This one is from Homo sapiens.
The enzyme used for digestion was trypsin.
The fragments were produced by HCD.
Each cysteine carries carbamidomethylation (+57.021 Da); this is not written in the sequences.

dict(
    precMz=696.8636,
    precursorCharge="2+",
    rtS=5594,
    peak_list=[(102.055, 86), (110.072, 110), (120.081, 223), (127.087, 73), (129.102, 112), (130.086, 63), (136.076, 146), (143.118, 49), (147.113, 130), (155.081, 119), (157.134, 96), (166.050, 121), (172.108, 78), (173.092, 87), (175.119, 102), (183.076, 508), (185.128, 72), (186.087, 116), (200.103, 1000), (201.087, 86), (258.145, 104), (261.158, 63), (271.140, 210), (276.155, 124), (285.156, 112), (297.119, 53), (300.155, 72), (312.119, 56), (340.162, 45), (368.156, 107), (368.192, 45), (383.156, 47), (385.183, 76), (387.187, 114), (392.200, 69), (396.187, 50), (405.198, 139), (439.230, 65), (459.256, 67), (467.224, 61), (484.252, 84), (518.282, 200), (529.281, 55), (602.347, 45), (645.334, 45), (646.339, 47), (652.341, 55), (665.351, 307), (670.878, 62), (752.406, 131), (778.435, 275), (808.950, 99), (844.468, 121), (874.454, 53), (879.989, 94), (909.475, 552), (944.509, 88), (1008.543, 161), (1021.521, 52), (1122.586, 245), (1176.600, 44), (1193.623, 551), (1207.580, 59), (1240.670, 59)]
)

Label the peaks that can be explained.
b2: 200.103
y7: 909.475
y10: 1193.623
b2-NH3: 183.076
y5: 665.351
y6: 778.435
y9: 1122.586
F immonium: 120.081
b3: 271.140
y4: 518.282
y8: 1008.543
y3: 405.198
y1: 147.113
y2: 276.155
internal AN: 186.087
y3-H2O: 387.187
internal ANV: 285.156
y1-H2O: 129.102
b4-NH3: 368.156
y2-H2O: 258.145
E immonium: 102.055
b5: 484.252
a2: 172.108
b4: 385.183
internal MLF: 392.200
internal LF: 261.158
y1-NH3: 130.086
b5-NH3: 467.224
y11-H2O^2+: 652.341
y10-NH3: 1176.600

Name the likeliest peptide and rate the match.
AQANVMLFLEEK - confident, 99%

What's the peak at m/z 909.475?
mz=909.475; ion=y7; description=the last 7 residues (MLFLEEK), charge 1+